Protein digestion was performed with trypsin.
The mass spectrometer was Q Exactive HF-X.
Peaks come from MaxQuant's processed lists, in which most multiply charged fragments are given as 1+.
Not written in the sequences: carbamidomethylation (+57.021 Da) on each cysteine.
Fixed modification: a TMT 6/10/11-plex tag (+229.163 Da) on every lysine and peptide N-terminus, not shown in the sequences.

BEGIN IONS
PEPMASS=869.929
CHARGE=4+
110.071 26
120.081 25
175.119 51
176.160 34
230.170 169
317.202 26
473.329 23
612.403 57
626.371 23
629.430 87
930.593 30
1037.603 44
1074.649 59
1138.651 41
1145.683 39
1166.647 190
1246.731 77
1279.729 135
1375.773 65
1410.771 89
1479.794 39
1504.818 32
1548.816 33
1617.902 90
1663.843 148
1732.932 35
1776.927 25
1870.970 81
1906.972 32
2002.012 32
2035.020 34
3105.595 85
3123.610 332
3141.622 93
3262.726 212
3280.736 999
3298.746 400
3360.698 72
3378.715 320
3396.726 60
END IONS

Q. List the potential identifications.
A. SFSKEELMS[Phospho]S[Phospho]DLEETAGSTSIPKR (prob. 0.99)

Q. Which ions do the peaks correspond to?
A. 120.081 -> immonium F, 175.119 -> y1, 230.170 -> cleaved tag, 317.202 -> b1, 612.403 -> y3-NH3, 629.430 -> y3, 930.593 -> y6, 1037.603 -> b5, 1074.649 -> y8, 1138.651 -> a6, 1145.683 -> y9, 1166.647 -> b6, 1246.731 -> y10, 1279.729 -> b7, 1375.773 -> y11, 1410.771 -> b8, 1479.794 -> b9-H3PO4, 1504.818 -> y12, 1617.902 -> y13, 1732.932 -> y14